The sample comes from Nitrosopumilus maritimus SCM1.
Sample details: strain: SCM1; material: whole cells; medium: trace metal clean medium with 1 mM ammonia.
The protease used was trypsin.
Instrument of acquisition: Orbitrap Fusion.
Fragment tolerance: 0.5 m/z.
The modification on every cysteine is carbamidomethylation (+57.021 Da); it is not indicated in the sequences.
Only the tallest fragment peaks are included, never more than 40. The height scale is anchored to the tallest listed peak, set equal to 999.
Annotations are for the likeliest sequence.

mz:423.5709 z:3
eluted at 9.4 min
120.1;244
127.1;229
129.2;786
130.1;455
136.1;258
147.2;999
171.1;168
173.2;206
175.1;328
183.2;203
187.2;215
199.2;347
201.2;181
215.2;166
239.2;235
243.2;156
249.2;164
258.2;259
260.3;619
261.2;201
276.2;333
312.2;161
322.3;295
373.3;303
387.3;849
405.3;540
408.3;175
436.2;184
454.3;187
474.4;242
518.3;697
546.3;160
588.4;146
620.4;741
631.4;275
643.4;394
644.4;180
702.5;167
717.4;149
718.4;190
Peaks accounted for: 129.2 is y1-H2O | 147.2 is y1 | 187.2 is y3^2 | 243.2 is y2-NH3 | 260.3 is y2 | 373.3 is y3 | 408.3 is y7^2 | 436.2 is b4-H2O | 454.3 is b4 | 474.4 is y4 | 588.4 is y5 | 702.5 is y6
Peptide call: NTHTINNTIIK
Probability: 0.99
Modifications: none; Chemical formula: C54H93N17O18; Calculated mass: 1267.6884 Da; Precursor error: +1.9 ppm; Explained intensity: 33%; Backbone bonds with an ion: 7 of 10; Protein's organism: Nitrosopumilus maritimus; Observed mass: 1267.691 Da; Order not shown by the fragments: N1-T4